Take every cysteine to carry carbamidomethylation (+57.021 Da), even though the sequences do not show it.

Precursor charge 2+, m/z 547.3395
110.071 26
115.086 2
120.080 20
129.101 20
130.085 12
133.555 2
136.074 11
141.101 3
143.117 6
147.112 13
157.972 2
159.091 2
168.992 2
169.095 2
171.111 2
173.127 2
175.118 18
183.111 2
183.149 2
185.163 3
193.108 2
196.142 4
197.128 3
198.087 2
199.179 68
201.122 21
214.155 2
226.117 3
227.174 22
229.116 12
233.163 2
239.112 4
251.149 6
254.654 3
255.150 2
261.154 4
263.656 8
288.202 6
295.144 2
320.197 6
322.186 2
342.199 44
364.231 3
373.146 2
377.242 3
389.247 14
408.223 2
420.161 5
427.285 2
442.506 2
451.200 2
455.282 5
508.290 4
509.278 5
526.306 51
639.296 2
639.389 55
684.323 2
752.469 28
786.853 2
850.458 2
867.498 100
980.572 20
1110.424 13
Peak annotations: 175.118: y1 +R, 288.202: y2 +L, 389.247: y3 +T, 526.306: y4 +H, 263.656: y4^2+, 639.389: y5 +L, 320.197: y5^2+, 752.469: y6 +I, 867.498: y7 +D, 980.572: y8 +L, 227.174: b2 +LL, 342.199: b3 +D, 455.282: b4 +I, 508.290: y4-H2O, 509.278: y4-NH3, 254.654: y4-H2O^2+, 199.179: a2, 427.285: a4, 201.122: int LD-CO, 229.116: int LD, 239.112: int HT, 251.149: int LH, 364.231: int ILH, 110.071: immonium H
Proposed peptide: LLDILHTLR
Chance of being right: 99%
Monoisotopic mass: 1092.6655 Da
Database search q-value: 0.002
Order taken from the database: none

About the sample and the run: Proteins were proteolysed with trypsin. Which instrument? Q Exactive. Where isotope peaks gave a fragment's charge, it was converted to its singly charged m/z.